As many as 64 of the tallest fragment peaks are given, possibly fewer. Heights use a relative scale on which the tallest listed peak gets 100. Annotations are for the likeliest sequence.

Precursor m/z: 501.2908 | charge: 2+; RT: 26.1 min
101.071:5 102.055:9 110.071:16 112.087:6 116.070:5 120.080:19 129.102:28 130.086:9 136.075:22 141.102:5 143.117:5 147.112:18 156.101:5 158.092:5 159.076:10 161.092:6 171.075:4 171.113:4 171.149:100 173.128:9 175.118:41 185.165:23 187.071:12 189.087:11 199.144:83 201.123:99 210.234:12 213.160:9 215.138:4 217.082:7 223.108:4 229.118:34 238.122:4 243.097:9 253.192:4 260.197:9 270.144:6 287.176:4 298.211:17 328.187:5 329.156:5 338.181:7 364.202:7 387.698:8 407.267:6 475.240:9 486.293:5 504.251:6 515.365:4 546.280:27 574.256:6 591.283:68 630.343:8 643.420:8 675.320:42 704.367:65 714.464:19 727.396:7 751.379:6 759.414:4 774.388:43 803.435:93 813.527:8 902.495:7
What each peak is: 175.12: y1 +R | 504.25: y4 +NTN | 591.28: y5 +S | 704.37: y6 +L | 803.44: y7 +V | 902.50: y8 +V | 199.14: b2 +VV | 298.21: b3 +V | 158.09: y1-17 | 574.26: y5-17 | 171.15: a2 | 173.13: int(LS-28) | 185.17: int(VL-28) | 201.12: int(LS) | 213.16: int(VL) | 112.09: imm(R-17)
Best match: VVVLSNTNR
Confidence in the match: 99%
PTMs: none | Chemical formula: C42H76N14O14 | Calculated mass: 1000.5665 Da | Error: +0.5 ppm | Neutral mass: 1000.567 Da
Looks chimeric with: DIVEAHYR/2 at m/z 501.75, with 229.12: b2 | 328.19: b3 | 338.18: y2 | 475.24: y3 | 546.28: y4 | 675.32: y5 | 774.39: y6

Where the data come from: Proteins were proteolysed with trypsin. MS instrument: Q Exactive HF.